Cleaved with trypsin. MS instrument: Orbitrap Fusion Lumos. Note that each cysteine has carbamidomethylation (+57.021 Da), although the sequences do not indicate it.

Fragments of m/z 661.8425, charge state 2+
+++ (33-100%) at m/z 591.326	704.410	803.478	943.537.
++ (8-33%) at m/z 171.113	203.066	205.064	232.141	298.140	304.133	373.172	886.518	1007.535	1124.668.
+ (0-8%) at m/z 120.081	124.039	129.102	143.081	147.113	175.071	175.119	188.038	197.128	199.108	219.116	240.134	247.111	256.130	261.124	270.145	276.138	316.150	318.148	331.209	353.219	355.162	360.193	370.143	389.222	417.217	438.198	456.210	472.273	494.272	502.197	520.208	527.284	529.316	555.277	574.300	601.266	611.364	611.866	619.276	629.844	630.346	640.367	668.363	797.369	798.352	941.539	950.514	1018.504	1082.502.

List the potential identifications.
DSIGM(+15.99)VLPYVGR
Confidence: confident, 99%
Other contenders: n/a

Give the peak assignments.
y1 (175.119); y2 (232.141); y3 (331.209); y4 (494.272); y5 (591.326); y6 (704.410); y7 (803.478); y8 (950.514); y9 (1007.535); b2 (203.066); b3 (316.150); b4 (373.172); b5 (520.208); b6 (619.276); y5-NH3 (574.300); y8-CH4SO (886.518); y9-CH4SO (943.537); b3-H2O (298.140); b4-H2O (355.162); b5-CH4SO (456.210); b5-H2O (502.197); b6-CH4SO (555.277); b6-H2O (601.266); b7-CH4SO (668.363); a2 (175.071); precursor-CH4SO++ (629.844); internal-IG (171.113); internal-GM(+15.99) (205.064); internal-M(+15.99)V-CO (219.116); internal-M(+15.99)V (247.111); internal-PY (261.124); internal-GM(+15.99)V (304.133); internal-IGM(+15.99) (318.148); internal-M(+15.99)VL (360.193); internal-IGM(+15.99)V (417.217)

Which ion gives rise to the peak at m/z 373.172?
At m/z 373.172 the ion is b4, which denotes the first 4 residues (DSIG), charge 1+.

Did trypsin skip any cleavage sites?
No.

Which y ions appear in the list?
y1, y2, y3, y4, y5, y6, y7, y8 and y9.